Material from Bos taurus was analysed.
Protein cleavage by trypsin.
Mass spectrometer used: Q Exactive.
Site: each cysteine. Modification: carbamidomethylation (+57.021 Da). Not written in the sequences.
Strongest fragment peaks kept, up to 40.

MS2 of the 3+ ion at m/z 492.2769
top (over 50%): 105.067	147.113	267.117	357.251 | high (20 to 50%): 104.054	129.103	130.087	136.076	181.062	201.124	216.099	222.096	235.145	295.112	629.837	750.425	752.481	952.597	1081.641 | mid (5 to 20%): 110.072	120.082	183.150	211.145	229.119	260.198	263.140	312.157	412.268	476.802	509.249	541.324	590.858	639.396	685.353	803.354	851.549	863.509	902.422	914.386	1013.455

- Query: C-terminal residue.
  Residue: lysine (K).

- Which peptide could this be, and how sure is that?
  MYVETVLNIHKK [high]

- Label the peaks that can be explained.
  147.11 -> y1; 412.27 -> y3; 639.40 -> y5; 752.48 -> y6; 851.55 -> y7; 952.60 -> y8; 476.80 -> y8^2+; 1081.64 -> y9; 541.32 -> y9^2+; 590.86 -> y10^2+; 295.11 -> b2; 129.10 -> y1-H2O; 130.09 -> y1-NH3; 267.12 -> a2; 201.12 -> int(TV); 229.12 -> int(VE); 235.15 -> int(YV-CO); 263.14 -> int(YV); 104.05 -> imm(M); 110.07 -> imm(H); 136.08 -> imm(Y)